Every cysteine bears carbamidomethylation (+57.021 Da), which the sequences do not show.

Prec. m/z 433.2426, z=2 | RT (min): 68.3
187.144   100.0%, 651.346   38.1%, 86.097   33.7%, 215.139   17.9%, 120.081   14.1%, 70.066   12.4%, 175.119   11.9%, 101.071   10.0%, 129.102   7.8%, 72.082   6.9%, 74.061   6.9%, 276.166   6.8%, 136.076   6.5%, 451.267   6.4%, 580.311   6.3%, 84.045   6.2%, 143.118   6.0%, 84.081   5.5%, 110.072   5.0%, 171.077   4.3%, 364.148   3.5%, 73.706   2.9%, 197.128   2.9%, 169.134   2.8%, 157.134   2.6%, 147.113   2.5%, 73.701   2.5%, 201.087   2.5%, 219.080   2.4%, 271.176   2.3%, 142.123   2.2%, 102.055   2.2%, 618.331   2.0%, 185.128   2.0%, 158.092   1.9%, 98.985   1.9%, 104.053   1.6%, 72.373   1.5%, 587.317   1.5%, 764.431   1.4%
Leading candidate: TLAEYLR, probability 0.99
Calculated mass: 864.4705 Da; Precursor error: +0.1 ppm; Intensity explained: 71%; Measured neutral mass: 864.471 Da
Identified fragments:
74.06 a1
84.05 immonium E-H2O
86.10 immonium L/I
102.06 immonium E
136.08 immonium Y
157.13 int(LA-CO)
158.09 y1-NH3
175.12 y1
185.13 int(LA)
187.14 a2
197.13 b2-H2O
201.09 int(AE)
215.14 b2
271.18 y2-NH3
364.15 int(AEY)
451.27 y3
580.31 y4
651.35 y5
764.43 y6

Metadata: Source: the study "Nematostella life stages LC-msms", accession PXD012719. Sample origin: Nematostella vectensis. Digest: trypsin. The mass spectrometer used was Q Exactive, with HCD as the fragmentation method.